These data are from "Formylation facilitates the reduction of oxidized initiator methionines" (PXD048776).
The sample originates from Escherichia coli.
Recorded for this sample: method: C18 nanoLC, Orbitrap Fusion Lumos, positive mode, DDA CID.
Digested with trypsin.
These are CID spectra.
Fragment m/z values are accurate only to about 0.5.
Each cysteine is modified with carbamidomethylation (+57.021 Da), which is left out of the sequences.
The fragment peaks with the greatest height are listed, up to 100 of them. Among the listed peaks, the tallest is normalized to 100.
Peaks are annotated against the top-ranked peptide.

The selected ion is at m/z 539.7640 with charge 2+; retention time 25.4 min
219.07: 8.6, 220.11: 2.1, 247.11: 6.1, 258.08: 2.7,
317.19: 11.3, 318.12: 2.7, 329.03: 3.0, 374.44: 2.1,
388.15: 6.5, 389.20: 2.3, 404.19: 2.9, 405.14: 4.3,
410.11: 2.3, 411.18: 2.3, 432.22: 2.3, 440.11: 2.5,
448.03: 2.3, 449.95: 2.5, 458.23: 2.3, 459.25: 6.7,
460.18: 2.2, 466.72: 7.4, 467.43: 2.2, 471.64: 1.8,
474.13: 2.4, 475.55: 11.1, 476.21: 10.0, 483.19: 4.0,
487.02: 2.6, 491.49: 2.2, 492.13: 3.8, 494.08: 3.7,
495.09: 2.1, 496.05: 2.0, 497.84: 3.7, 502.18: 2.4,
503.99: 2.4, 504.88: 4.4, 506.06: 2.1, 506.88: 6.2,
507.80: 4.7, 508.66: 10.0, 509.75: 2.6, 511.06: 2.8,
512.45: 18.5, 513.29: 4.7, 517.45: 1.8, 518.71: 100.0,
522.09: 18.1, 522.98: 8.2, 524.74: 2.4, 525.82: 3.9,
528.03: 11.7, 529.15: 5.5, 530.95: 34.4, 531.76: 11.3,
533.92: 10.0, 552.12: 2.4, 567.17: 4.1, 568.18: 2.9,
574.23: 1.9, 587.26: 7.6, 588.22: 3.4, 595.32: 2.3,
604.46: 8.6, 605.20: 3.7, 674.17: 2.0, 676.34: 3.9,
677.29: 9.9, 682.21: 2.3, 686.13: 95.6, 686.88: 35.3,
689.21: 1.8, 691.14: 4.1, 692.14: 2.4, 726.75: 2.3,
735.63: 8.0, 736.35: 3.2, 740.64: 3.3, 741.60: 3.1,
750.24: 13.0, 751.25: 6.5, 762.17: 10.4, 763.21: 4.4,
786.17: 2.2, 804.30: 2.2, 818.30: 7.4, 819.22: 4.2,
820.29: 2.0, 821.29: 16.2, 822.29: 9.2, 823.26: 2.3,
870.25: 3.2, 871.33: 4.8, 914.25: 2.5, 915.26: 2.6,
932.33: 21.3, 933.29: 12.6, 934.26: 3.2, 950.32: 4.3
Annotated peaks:
530.95 precursor-H2O^2+
932.33 b(10)
821.29 y(8)
750.24 y(7)
933.29 b(10) isotope
317.19 y(3)
475.55 y(9)^2+
762.17 b(8)
822.29 y(8) isotope
587.26 y(6)
459.25 y(5)
388.15 y(4)
751.25 y(7) isotope
763.21 b(8) isotope
950.32 y(9)
691.14 b(7)
492.13 b(5)
588.22 y(6) isotope
329.03 b(4)
258.08 b(3)
915.26 b(10)-NH3
474.13 b(5)-H2O
692.14 b(7) isotope
389.20 y(4) isotope
804.30 y(8)-NH3
460.18 y(5) isotope
674.17 b(7)-NH3
Putative peptide: GAEAM(+31.99)QAAGLK
Reliability: 0.90
PTMs: dioxidation on M5 | Calculated monoisotopic mass: 1077.5125 Da | Intensity explained: 28% | From protein: Periplasmic chaperone PpiD (ppiD, P0ADY1) | Position in protein: 515-525 | Taxon: Escherichia coli | Neutral mass: 1077.513 Da | Stretches of unproven order: G1-A2, G9-L10